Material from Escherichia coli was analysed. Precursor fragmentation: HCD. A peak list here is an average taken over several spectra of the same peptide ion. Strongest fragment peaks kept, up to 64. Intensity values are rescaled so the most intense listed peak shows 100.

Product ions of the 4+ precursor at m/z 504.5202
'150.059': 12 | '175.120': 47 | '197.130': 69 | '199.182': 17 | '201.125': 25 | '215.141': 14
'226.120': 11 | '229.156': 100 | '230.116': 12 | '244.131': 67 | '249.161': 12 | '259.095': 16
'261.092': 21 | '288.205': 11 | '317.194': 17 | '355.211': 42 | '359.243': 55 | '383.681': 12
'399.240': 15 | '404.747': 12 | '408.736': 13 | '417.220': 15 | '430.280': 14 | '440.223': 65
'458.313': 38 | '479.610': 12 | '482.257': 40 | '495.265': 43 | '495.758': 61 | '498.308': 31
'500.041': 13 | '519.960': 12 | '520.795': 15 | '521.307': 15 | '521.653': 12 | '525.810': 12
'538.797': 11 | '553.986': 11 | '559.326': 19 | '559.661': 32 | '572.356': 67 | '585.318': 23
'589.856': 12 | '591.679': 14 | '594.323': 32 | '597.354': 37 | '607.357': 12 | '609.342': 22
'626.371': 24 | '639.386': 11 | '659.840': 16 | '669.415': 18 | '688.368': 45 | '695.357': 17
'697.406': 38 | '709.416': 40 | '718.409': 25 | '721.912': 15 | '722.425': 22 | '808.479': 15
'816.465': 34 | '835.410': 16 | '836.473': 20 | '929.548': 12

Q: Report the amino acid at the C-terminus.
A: Arginine, symbol R.

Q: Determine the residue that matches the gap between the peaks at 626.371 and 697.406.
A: Difference 71.035, in line with alanine (A) (residue mass 71.037).

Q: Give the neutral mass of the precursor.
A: It is 2014.052 Da, since (m/z − 1.00728) × 4 gives that value.

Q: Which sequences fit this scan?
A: ERIVQAMEEIKEELAAR
Reliability: firm

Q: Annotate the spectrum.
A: y1 175.120, y3 317.194, b3 399.240, y7^2 408.736, y4 430.280, b4 498.308, y9-18^2 520.795, y5 559.326, y10-18^2 585.318, y10^2 594.323, b5-17 609.342, b5 626.371, y11^2 659.840, a6 669.415, y6 688.368, y12^2 695.357, b6 697.406, y7 816.465, y8 929.548

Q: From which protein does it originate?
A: UvrABC system protein B (uvrB, P0A8F8), residues 254 to 270.

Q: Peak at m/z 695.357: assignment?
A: The signal at m/z 695.357 is annotated y12^2: the last 12 residues (AMEEIKEELAAR), charge 2+.

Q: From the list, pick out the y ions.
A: y1, y3, y4, y5, y6, y7, y8, y10, y11 and y12.